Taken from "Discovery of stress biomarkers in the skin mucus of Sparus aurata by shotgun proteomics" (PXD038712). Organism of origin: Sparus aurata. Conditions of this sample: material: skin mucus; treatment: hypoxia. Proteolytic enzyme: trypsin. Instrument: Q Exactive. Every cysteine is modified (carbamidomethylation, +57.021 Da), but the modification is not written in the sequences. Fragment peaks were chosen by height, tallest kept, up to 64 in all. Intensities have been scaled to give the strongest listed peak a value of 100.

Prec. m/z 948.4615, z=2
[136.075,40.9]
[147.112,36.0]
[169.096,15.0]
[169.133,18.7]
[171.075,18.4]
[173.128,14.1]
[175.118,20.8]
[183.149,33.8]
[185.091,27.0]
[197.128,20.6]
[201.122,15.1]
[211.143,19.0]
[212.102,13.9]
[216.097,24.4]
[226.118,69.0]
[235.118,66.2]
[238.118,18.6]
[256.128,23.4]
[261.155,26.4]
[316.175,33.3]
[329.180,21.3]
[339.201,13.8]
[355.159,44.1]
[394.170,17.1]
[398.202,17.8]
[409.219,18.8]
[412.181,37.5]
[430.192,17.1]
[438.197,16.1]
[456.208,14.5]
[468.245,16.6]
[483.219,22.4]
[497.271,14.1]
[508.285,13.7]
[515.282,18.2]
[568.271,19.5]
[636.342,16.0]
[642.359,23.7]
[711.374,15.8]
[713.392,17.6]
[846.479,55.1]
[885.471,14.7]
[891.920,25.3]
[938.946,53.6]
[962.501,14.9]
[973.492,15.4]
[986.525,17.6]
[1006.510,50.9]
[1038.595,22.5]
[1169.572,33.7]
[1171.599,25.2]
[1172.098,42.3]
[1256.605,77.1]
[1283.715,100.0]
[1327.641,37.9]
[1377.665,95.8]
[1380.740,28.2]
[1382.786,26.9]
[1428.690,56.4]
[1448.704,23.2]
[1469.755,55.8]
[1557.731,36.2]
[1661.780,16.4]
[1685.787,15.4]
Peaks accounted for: Imm-Y = 136.075, y1 = 175.118, a2 = 183.149, b2 = 211.143, b3 = 339.201, internal-PQE = 355.159, y3 = 409.219, internal-QETA = 430.192, internal-PQET = 456.208, b4 = 468.245, y4 = 508.285, y5 = 636.342, y7 = 846.479, y15^2 = 891.920, y8 = 1006.510, y9 = 1169.572, y10 = 1256.605, y11 = 1327.641, y12 = 1428.690, y13 = 1557.731, y14 = 1685.787
Proposed sequence: LPQETASYCPLQVSFR, good
Molecular formula: C84H130N22O26S; Calculated monoisotopic mass: 1894.9247 Da; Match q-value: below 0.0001